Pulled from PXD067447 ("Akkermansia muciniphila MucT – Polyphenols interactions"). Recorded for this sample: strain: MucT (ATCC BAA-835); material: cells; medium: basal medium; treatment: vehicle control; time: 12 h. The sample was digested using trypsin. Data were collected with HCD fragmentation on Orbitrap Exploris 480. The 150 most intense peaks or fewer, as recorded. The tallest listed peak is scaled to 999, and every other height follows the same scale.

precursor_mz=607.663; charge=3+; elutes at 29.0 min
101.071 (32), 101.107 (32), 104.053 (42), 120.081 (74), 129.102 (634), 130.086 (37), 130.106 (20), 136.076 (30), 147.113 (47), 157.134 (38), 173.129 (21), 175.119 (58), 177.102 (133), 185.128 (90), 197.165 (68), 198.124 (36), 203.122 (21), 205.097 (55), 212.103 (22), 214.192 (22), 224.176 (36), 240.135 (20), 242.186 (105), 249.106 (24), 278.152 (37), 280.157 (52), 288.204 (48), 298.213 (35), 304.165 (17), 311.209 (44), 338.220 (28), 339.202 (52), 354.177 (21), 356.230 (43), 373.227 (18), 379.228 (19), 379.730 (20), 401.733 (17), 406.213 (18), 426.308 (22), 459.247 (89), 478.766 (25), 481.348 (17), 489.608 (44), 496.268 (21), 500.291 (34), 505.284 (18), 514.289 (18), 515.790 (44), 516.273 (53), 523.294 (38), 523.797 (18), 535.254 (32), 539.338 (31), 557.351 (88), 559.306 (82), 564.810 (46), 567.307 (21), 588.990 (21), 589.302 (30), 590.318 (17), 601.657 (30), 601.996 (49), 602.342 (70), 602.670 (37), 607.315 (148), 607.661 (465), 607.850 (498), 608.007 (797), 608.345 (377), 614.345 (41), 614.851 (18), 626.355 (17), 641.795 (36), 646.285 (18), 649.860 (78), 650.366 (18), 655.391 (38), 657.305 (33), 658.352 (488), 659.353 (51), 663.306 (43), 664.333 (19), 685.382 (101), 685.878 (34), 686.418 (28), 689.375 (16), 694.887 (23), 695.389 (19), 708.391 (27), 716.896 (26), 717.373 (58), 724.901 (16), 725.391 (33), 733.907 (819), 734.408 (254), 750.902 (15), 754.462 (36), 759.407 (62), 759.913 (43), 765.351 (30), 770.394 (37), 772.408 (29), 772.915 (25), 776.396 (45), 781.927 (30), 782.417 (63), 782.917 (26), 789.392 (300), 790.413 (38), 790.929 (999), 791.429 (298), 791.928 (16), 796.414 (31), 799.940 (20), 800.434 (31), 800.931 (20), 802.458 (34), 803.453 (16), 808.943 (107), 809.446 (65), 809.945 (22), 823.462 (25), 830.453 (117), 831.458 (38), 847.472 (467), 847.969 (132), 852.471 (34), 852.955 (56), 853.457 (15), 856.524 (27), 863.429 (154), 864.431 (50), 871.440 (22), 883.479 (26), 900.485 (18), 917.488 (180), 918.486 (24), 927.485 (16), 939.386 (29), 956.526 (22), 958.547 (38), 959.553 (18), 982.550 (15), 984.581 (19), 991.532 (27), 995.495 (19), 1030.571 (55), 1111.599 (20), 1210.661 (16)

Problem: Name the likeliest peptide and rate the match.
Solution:
  GFVERQLKSLQEQMK [very strong, 99%]

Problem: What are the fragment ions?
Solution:
  147.113 y1
  278.152 y2
  406.213 y3
  535.254 y4
  663.306 y5
  776.396 y6
  863.429 y7
  991.532 y8
  496.268 y8++
  694.887 y11++
  759.407 y12++
  808.943 y13++
  205.097 b2
  304.165 b3
  717.373 b6
  830.453 b7
  958.547 b8
  523.294 b9++
  708.391 b12++
  772.408 b13++
  129.102 y1-H2O
  130.086 y1-NH3
  646.285 y5-NH3
  750.902 y12-NH3++
  799.940 y13-H2O++
  800.434 y13-NH3++
  514.289 b9-H2O++
  177.102 a2
  689.375 a6
  802.458 a7
  601.657 precursor-H2O+++
  607.661 precursor+++
  101.071 Q immonium
  101.107 K immonium
  104.053 M immonium
  120.081 F immonium
  130.106 y1-H2O iso1
  523.797 b9++ iso1
  601.996 precursor-H2O+++ iso1
  695.389 y11++ iso1
  759.913 y12++ iso1
  772.915 b13++ iso1
  800.931 y13-NH3++ iso1
  809.446 y13++ iso1
  809.945 y13++ iso2
  831.458 b7 iso1
  864.431 y7 iso1
  959.553 b8 iso1

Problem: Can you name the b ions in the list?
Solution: b2, b3, b6, b7, b8, b9, b12 and b13.

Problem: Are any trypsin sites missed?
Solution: After R5 and K8; 2 in total.

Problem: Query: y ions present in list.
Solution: y1, y2, y3, y4, y5, y6, y7, y8, y11, y12 and y13.

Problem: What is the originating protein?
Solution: Outer membrane chaperone Skp (OmpH) (Amuc_0405, B2UND1), residues 113 to 127.